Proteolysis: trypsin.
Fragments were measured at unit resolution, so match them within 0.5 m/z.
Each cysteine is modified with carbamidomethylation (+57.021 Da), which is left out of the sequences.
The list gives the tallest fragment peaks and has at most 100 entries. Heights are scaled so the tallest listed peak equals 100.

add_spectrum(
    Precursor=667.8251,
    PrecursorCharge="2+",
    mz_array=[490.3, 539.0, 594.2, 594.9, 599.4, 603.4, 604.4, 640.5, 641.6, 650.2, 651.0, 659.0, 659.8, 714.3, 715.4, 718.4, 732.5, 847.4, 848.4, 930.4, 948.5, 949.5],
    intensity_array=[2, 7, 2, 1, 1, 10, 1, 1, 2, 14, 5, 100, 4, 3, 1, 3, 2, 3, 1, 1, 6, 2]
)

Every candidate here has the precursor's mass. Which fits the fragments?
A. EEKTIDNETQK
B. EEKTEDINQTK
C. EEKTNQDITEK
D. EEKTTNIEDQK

Final answer: B, EEKTEDINQTK.

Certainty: 99%
Peak assignments:
ion	m/z
prec-H2O++	659.0
y5	603.4
y9++	539.0
y8	948.5
y6	718.4
y7	847.4
b6-H2O	714.3
y4	490.3
y8 iso1	949.5
y5 iso1	604.4
b6-H2O iso1	715.4
y7 iso1	848.4
b5-H2O	599.4